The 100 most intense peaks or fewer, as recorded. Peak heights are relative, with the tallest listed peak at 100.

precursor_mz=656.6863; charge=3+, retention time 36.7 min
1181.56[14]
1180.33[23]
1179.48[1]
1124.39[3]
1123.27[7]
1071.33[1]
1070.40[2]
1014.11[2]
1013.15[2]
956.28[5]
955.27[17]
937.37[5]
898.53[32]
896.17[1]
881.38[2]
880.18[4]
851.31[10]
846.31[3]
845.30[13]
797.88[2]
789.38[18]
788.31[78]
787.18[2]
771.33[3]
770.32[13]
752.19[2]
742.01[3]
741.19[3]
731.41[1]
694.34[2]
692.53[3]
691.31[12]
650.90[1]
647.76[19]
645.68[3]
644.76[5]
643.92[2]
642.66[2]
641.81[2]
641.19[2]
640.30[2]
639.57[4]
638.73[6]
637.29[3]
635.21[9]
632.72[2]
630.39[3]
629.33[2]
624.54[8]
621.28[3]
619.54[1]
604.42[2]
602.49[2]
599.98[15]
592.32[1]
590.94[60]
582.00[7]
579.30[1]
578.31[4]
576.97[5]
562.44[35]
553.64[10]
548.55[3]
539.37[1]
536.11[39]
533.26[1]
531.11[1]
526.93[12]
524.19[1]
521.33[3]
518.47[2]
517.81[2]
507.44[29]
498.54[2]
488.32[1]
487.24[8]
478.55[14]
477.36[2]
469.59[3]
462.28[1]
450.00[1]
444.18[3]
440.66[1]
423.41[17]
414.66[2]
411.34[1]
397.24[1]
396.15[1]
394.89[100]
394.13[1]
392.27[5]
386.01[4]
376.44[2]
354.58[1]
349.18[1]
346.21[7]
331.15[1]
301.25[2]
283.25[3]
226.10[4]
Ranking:
1. (tmt)-AGEP(ox)GLQGPAGP(ox)P(ox)GEK(tmt), toss-up, 60%
Precursor neutral mass: 1967.037 Da
Annotation: y5 788.31 | y5++ 394.89 | y6 +G 845.30 | y6++ 423.41 | y8++ +PA 507.44 | y9 +G 1070.40 | y9++ 536.11 | y10++ +Q 599.98 | y13++ +P(ox)GL 741.19 | b1 +(tmt)-A 301.25 | b6 770.32 | b7 +Q 898.53 | b8 +G 955.27 | b8++ 478.55 | b11 +PAG 1180.33 | b11++ 590.94 | b8-H2O 937.37 | b3 or y2-H2O 487.24 | b9++ or y9-H2O++ 526.93 | b10-H2O++ or b10-NH3++ 553.64 | b10++ or y3 562.44 | y5 isotope 789.38 | y6 isotope 846.31 | b8 isotope 956.28 | y9 isotope 1071.33

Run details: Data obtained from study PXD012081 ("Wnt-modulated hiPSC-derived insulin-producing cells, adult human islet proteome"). The sample comes from Homo sapiens. Conditions of this sample: run type: fraction series; material: hiPSC-derived pancreatic endocrine cells and adult pancreatic islets (mixed in TMT pool); extract: basic pH reversed-phase peptide fraction. Protein digestion was performed with trypsin. The peptide ions were fragmented by CID; the mass spectrometer was Orbitrap Fusion. Fragments were measured at unit resolution, so match them within 0.5 m/z.